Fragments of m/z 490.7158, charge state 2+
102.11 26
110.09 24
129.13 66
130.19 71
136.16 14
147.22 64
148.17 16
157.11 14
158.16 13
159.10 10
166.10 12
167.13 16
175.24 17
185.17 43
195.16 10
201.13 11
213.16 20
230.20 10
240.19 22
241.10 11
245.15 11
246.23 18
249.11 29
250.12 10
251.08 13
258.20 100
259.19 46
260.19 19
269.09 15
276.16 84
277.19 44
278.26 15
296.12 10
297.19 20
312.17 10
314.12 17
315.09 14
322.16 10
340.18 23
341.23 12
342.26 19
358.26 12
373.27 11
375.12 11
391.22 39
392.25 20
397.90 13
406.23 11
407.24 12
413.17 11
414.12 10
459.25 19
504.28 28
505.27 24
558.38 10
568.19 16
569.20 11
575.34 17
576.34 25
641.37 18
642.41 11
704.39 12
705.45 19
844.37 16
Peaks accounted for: 147.22 -> y1 +K; 276.16 -> y2 +E; 391.22 -> y3 +D; 504.28 -> y4 +I; 575.34 -> y5 +A; 704.39 -> y6 +E; 406.23 -> b3 +M(+15.99)EE; 129.13 -> y1-H2O; 130.19 -> y1-NH3; 258.20 -> y2-H2O; 373.27 -> y3-H2O; 558.38 -> y5-NH3; 459.25 -> b4-H2O; 249.11 -> a2
Sequence: M(+15.99)EEAIDEK
Match confidence: confident, 99%
Competing matches: none
Modified residues: oxidation on M1; Chemical formula: C39H65N9O18S; Calculated mass: 979.4168 Da; Share of listed intensity explained: 40%; Protein match: Endoplasmic reticulum chaperone BIP (Hsc70-3, A0A7M6URI6); Residues: 596-603

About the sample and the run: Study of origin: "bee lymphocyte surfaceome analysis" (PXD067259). Sample organism: Apis mellifera. The digestion used trypsin. Precursors were fragmented using HCD; instrument: Orbitrap Exploris 240. The fragment scans are low resolution (about ±0.5 m/z).